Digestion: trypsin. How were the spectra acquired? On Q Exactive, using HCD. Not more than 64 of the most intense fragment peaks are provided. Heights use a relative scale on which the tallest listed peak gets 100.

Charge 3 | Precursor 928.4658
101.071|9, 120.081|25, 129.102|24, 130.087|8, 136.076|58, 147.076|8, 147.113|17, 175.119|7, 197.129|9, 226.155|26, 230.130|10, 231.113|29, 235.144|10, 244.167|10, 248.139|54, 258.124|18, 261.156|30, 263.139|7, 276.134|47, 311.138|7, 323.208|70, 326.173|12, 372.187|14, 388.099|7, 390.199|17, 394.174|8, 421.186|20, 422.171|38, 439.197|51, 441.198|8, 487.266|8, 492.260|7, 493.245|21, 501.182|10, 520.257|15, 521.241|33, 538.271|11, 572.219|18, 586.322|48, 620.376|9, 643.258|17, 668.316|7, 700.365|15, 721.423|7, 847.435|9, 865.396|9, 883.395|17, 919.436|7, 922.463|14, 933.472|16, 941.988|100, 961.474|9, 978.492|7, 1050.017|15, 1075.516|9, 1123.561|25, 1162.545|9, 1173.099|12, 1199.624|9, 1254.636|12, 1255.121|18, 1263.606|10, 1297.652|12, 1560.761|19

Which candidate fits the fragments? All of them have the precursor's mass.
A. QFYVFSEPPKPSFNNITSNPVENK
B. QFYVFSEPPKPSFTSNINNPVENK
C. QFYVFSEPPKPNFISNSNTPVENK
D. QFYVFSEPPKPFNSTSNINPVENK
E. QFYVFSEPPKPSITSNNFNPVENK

E, sequence QFYVFSEPPKPSITSNNFNPVENK. Matched fragment ions of the b and y series: 14 for A, 14 for B, 13 for C, 14 for D and 19 for E.

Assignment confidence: confident, 99%
Explained peaks: a1+ 101.07; immonium F 120.08; y1-H2O+ 129.10; y1-NH3+ 130.09; immonium Y 136.08; y1+ 147.11; int(PV) 197.13; int(PK) 226.16; int(YV-CO) 235.14; a2+ 248.14; b2-H2O+ 258.12; y2+ 261.16; int(YV) 263.14; b2+ 276.13; int(FY) 311.14; int(PPK) 323.21; int(PVE) 326.17; y3-H2O+ 372.19; y3+ 390.20; b3-H2O+ 421.19; b3-NH3+ 422.17; b3+ 439.20; b4-H2O+ 520.26; b4-NH3+ 521.24; b4+ 538.27; y5+ 586.32; int(PPKPSI) 620.38; b5-NH3+ 668.32; y6+ 700.37; y7+ 847.44; b7-H2O+ 883.40; prec-H2O+++ 922.46; y17-NH3++ 933.47; y17++ 941.99; y8+ 961.47; y19++ 1050.02; y9+ 1075.52; y20++ 1123.56; y10+ 1162.55; y21++ 1173.10; y22++ 1254.64; y11+ 1263.61; y14+ 1560.76